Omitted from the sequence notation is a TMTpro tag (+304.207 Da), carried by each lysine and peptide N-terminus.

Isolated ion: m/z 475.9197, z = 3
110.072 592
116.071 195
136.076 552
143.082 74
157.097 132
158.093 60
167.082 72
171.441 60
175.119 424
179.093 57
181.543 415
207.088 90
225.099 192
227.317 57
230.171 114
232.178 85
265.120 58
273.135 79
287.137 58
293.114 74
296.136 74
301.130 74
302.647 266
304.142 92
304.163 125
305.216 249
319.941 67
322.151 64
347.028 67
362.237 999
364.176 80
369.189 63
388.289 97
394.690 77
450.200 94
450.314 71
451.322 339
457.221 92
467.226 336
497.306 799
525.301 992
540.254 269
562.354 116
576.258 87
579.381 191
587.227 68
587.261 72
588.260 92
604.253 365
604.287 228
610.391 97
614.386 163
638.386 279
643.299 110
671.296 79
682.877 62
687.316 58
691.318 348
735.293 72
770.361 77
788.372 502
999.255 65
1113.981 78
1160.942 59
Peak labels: y1 = 175.119; y2 = 304.163; y3 = 467.226; y4 = 604.287; y4^2+ = 302.647; y5 = 691.318; y6 = 788.372; y6^2+ = 394.690; b1 = 362.237; b2 = 525.301; b3 = 638.386; y1-17 = 158.093; y2-17 = 287.137; y3-17 = 450.200; y4-17 = 587.261; y6-18 = 770.361; a2 = 497.306; a3 = 610.391; SH-18 internal = 207.088; SH internal = 225.099; YE-28 internal = 265.120; HY-28 internal = 273.135; YE internal = 293.114; HY internal = 301.130; PSH-18 internal = 304.142; PSH internal = 322.151; immonium H = 110.072; immonium Y = 136.076; whole tag = 305.216
Candidates, best first:
1) GYLPSHYER (firm)
Chemical formula: C59[13C]7H97N15[15N]2O18; Theoretical neutral mass: 1424.7373 Da; Precursor mass error: -0.0 ppm; Share of listed intensity explained: 66%; Protein match: Pre-mRNA-processing-splicing factor 8 (Prpf8, Q99PV0); Organism: Mus musculus

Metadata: Organism(s): Mus musculus. Recorded for this sample: strain: Ts65Dn x B6C3F1 offspring; material: cerebral cortex synaptic fraction; extract: Triton-insoluble synaptic fraction. The protease used was trypsin. Source instrument: Orbitrap Fusion.